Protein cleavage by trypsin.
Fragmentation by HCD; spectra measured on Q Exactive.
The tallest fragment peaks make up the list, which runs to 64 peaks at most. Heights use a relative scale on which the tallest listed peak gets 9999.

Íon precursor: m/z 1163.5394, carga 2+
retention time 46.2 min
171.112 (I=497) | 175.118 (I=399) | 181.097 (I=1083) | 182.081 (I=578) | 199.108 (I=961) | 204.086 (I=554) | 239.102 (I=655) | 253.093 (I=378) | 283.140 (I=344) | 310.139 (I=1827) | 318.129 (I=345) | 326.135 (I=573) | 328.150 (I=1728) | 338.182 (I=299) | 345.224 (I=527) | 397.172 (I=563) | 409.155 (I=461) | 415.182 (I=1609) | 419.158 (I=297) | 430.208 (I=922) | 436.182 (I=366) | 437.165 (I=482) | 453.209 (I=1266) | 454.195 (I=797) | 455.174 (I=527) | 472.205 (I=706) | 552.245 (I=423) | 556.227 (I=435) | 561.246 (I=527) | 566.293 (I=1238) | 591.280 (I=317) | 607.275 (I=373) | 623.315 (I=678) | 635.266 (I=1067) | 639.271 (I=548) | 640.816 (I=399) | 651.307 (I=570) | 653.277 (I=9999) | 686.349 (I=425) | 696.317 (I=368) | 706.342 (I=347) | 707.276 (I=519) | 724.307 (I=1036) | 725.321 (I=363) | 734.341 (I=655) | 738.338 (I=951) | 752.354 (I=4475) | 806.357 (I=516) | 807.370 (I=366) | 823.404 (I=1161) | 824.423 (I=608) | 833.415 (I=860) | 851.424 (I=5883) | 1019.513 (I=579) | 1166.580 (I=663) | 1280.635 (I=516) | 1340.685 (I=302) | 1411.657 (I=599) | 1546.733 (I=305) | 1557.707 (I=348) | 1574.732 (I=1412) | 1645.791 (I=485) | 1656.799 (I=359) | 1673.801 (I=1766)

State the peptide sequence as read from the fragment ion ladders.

Precursor m/z 1163.5394 at 2+ works out to 2325.064 Da neutral mass.

The y series goes from the C-terminus, and its starting value is water plus a proton (19.018):
y1 182.081: +163.063 = Y
y2 239.102: +57.021 = G
y3 326.135: +87.033 = S
y4 455.174: +129.039 = E
y5 556.227: +101.053 = T
y6 653.277: +97.050 = P
Gap between the last y ion and the whole peptide (MH+): 1672.79 = a gap, not read here

b series | from N-terminus | start H+ (1.007):
b? 338.182: +337.175 = a gap, not read here
b? 453.209: +115.027 = D
b? 566.293: +113.084 = L/I
b? 623.315: +57.022 = G
b? 752.354: +129.039 = E
b? 851.424: +99.070 = V
b? 1019.513: +168.089 = a gap, perhaps A + P
b? 1166.580: +147.067 = F
b? 1280.635: +114.055 = N
b? 1411.657: +131.022 = M
b? 1574.732: +163.075 = Y
b? 1673.801: +99.069 = V

Reading, N- to C-terminus: [337.175 Da]DLGEV[168.089 Da]FNMYVPTESGY (unresolved stretches are given as masses). Read L as L or I.

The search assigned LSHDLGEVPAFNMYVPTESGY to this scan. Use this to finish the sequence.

337.175 = LSH (calculated 337.175)
168.089 = PA (calculated 168.090)
Calculated mass 2325.062 Da; observed 2325.064 Da.

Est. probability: 0.99
Fragment matches: int. LG (171.112) | int. PT-H2O (181.097) | y1 (182.081) | int. PT (199.108) | y2 (239.102) | int. HD (253.093) | int. PTE-H2O (310.139) | int. TES (318.129) | y3 (326.135) | int. PTE (328.150) | b3 (338.182) | int. NMY (409.155) | int. DLGE (415.182) | int. PAFN (430.208) | y4-H2O (437.165) | b4 (453.209) | y4 (455.174) | int. PTESG (472.205) | y5 (556.227) | int. PAFNM (561.246) | b5 (566.293) | b6 (623.315) | y6-H2O (635.266) | b12^2 (640.816) | y6 (653.277) | b13^2 (706.342) | int. PAFNMY (724.307) | b7-H2O (734.341) | b7 (752.354) | b8-H2O (833.415) | b8 (851.424) | b10 (1019.513) | b11 (1166.580) | b12 (1280.635) | b13 (1411.657) | a14 (1546.733) | b14-NH3 (1557.707) | b14 (1574.732) | b15 (1673.801)